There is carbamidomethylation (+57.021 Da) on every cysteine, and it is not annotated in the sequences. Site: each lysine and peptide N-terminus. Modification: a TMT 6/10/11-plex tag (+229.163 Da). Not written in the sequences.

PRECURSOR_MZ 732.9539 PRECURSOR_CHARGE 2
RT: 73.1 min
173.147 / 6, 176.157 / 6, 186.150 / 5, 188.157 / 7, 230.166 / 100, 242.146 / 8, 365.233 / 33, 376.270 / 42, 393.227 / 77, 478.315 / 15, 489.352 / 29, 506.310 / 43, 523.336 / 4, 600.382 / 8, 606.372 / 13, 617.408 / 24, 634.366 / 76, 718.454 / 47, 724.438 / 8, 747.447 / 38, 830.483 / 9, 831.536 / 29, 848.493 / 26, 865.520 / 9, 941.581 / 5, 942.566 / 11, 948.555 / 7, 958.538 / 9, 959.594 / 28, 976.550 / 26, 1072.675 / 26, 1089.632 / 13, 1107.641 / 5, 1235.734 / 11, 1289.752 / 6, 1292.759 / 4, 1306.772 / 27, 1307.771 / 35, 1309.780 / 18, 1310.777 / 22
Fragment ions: y(1) at 376.270 | y(2) at 489.352 | y(3) at 617.408 | y(4) at 718.454 | y(5) at 831.536 | y(6) at 959.594 | y(7) at 1072.675 | b(1) at 393.227 | b(2) at 506.310 | b(3) at 634.366 | b(4) at 747.447 | b(5) at 848.493 | b(6) at 976.550 | b(7) at 1089.632 | y(3)-NH3 at 600.382 | y(6)-H2O at 941.581 | y(6)-NH3 at 942.566 | b(5)-H2O at 830.483 | b(6)-H2O at 958.538 | a(1) at 365.233 | a(2) at 478.315 | a(3) at 606.372 | a(6) at 948.555 | p-NH3++ at 724.438 | internal-IQ at 242.146 | whole tag at 230.166
Putative peptide: YIQLTQLK (0.99)
Chemical formula: C63[13C]8H119N13[15N]2O17
Calculated mass: 1463.9117 Da
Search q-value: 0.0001
Order not shown by the fragments: none

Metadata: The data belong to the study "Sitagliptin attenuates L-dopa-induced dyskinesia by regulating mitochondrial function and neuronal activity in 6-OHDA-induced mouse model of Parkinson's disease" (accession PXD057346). The sample derives from Mus musculus. Sample details: run type: fraction series; material: striatum; mixed conditions: vehicle + L-dopa and sitagliptin + L-dopa; fraction: fraction 01. Protease: trypsin. Acquisition: HCD on Orbitrap Exploris 240.